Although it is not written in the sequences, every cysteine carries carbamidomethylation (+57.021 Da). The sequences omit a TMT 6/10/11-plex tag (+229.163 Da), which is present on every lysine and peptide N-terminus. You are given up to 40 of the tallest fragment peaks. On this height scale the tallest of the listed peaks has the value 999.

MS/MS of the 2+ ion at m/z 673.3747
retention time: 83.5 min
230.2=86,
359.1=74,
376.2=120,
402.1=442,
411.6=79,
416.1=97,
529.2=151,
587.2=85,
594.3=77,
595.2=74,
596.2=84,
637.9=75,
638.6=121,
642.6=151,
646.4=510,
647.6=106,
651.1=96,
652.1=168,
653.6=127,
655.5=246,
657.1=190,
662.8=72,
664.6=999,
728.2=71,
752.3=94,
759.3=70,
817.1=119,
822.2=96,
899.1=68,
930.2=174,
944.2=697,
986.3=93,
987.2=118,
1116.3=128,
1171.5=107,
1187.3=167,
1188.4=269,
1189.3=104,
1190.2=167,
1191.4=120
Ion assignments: 402.1 (y3 +LNR), 817.1 (y7), 930.2 (y8 +L), 416.1 (b1 +W), 529.2 (b2 +L), 657.1 (b3 +Q), 728.2 (b4 +A), 944.2 (b6 +TD), 1171.5 (b8 +LN), 664.6 (parent-H2O 2+)
Peptide candidates:
* WLQATDLNR | 95%
Mods: only the fixed ones | Molecular formula: C57[13C]4H97N16[15N]O17 | Calculated monoisotopic mass: 1344.7353 Da | Mass error: -0.3 ppm | Intensity explained: 44% | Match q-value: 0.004 | Protein: E3 ubiquitin-protein ligase UBR2 (Ubr2, Q6WKZ8) | Protein positions: 28-36 | Order not fixed by the main ion series: T5-D6, L7-N8

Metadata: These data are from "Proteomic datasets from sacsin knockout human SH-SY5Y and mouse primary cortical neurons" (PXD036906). The biological source of the sample is Mus musculus. Protease: trypsin. Peptides were fragmented with CID. Expect fragment mass errors of up to 0.5 m/z.